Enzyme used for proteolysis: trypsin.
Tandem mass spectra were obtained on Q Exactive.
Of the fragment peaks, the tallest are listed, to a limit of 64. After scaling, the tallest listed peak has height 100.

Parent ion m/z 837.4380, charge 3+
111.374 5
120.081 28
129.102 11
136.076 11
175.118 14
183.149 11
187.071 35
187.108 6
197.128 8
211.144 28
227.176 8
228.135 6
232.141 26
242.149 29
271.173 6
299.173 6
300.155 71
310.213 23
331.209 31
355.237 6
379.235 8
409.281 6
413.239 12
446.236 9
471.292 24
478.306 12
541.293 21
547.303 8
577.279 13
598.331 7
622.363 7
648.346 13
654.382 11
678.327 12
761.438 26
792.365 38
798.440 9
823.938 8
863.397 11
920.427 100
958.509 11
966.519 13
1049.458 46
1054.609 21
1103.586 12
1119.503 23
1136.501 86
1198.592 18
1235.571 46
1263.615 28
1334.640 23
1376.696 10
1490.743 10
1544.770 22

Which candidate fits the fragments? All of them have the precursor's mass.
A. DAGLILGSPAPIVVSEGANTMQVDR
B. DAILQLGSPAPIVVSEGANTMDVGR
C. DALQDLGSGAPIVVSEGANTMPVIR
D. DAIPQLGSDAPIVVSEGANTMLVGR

The answer is B.

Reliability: high, 99%
Ion assignments: 175.118 (y1); 183.149 (PI-CO internal); 187.071 (b2); 187.108 (VS internal); 211.144 (PI internal); 227.176 (IL internal); 232.141 (y2); 242.149 (LQ internal); 299.173 (QLG internal); 300.155 (b3); 310.213 (PIV internal); 331.209 (y3); 355.237 (ILQ internal); 379.235 (PAPI internal); 409.281 (PIVV internal); 413.239 (b4); 446.236 (y4); 478.306 (PAPIV internal); 541.293 (b5); 577.279 (y5); 654.382 (b6); 678.327 (y6); 792.365 (y7); 798.440 (b8); 863.397 (y8); 920.427 (y9); 966.519 (b10); 1049.458 (y10); 1136.501 (y11); 1235.571 (y12); 1334.640 (y13); 1544.770 (y15)